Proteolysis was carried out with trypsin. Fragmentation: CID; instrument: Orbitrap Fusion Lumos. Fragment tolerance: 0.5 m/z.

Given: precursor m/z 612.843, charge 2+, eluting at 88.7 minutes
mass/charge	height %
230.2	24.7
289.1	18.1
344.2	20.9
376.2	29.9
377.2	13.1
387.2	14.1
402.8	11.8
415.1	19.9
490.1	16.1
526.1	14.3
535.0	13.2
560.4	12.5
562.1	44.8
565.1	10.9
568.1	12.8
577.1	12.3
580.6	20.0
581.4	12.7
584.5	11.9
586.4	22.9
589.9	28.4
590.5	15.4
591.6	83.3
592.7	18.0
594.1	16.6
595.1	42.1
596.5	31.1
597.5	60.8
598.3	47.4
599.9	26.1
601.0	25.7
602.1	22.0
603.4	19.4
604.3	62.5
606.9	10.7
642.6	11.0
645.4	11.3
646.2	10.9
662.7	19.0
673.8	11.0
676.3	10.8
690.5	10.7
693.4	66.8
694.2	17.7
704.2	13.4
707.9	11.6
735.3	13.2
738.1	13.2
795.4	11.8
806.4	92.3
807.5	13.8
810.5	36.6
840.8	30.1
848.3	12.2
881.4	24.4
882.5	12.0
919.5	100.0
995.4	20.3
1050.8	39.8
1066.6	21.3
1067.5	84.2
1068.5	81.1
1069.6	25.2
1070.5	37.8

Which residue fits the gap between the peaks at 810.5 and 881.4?
Difference 70.9, in line with alanine (A) (residue mass 71.0).

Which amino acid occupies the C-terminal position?
R, that is, arginine.

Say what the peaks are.
919.5 (b6); 806.4 (b5); 693.4 (b4); 604.3 (prec-H2O++); 810.5 (y6); 881.4 (y7); 344.2 (b1); 387.2 (a2); 807.5 (b5 isotope); 882.5 (y7 isotope); 676.3 (b4-NH3)

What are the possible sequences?
(tmt)-NAFMLLMR (prob. 0.99)

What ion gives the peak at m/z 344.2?
mz=344.2; ion=b1; description=the first residue (N), charge 1+

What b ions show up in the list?
b1, b4, b5 and b6.

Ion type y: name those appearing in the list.
y6 and y7.

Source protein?
Choline transporter-like protein 4 (SLC44A4, Q53GD3), residues 576 to 583.